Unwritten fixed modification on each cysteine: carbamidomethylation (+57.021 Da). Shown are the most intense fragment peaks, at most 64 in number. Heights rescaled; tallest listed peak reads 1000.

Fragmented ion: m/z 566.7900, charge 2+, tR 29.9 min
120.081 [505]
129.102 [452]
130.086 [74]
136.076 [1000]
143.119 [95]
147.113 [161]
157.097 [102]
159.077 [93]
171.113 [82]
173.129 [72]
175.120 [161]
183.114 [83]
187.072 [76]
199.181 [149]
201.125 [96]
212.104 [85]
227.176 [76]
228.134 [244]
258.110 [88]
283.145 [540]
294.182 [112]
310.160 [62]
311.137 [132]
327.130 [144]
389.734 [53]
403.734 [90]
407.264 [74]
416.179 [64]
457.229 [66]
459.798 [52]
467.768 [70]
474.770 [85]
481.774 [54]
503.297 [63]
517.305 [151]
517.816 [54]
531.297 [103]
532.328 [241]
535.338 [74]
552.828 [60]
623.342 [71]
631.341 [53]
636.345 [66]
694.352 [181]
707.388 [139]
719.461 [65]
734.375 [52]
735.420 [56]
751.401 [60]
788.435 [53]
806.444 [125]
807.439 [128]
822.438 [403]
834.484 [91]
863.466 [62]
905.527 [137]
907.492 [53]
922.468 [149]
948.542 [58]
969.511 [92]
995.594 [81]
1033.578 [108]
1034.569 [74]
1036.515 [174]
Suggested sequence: YFAQTDIFK
How sure: firm
Mods: none; Formula: C55H77N11O15; Monoisotopic mass: 1131.5601 Da; Precursor error: +4.8 ppm; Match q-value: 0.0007; Measured neutral mass: 1131.565 Da; Residues the ladder does not order: T5-D6
Annotation: 120.081 imm. F, 129.102 y(1)-H2O, 130.086 y(1)-NH3, 136.076 imm. Y, 147.113 y(1), 283.145 a(2), 294.182 y(2), 311.137 b(2), 407.264 y(3), 416.179 int. AQTD, 623.342 y(5), 734.375 y(6)-NH3, 751.401 y(6), 822.438 y(7), 969.511 y(8)

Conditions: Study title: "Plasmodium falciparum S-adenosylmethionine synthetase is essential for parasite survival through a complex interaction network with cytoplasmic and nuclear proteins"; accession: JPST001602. Sample conditions: organism: Plasmodium falciparum; strain: NF54; extract: streptavidin pull-down of biotinylated proteins; method: nanoLC-MS/MS Orbitrap Exploris 480 DDA positive mode. Proteolytic enzyme: trypsin. The data were collected using HCD fragmentation.